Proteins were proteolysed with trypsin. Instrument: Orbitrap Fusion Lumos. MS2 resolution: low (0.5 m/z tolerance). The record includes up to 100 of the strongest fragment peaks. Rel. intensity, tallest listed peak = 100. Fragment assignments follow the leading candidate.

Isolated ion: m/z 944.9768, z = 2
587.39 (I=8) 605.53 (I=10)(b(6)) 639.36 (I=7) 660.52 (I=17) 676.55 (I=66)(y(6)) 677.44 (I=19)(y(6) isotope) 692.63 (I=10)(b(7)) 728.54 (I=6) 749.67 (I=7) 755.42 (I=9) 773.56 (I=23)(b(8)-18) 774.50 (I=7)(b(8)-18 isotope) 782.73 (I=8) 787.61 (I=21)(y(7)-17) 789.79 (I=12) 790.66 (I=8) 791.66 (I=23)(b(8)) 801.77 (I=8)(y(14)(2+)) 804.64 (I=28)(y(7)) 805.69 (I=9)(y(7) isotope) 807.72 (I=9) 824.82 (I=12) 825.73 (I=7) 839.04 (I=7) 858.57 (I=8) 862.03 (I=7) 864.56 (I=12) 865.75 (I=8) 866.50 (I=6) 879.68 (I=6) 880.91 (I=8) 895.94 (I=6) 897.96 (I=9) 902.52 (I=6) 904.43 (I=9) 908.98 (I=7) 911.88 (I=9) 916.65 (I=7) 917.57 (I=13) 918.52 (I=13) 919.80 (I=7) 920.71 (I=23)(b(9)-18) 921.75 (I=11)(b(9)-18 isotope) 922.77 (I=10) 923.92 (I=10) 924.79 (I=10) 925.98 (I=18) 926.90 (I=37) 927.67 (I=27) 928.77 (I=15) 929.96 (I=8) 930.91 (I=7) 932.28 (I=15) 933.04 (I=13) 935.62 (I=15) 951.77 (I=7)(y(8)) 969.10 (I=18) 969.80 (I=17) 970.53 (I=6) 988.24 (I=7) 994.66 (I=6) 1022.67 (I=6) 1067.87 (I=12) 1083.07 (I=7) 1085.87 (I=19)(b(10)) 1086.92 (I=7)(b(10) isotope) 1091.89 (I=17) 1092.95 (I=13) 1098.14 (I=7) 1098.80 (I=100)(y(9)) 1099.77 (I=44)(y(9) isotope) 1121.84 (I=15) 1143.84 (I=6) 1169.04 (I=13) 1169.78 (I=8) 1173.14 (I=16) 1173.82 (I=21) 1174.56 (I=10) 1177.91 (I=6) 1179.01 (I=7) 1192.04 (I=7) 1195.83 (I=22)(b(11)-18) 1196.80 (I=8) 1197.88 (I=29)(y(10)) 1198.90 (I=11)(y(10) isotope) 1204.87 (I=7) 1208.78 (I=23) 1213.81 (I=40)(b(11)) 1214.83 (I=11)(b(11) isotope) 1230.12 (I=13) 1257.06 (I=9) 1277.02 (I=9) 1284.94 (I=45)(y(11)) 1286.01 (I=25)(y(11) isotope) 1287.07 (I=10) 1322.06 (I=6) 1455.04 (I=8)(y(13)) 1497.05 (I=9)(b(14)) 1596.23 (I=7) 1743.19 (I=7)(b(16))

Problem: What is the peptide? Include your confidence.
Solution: ATDFGLSVFFQPGEVFK [0.99]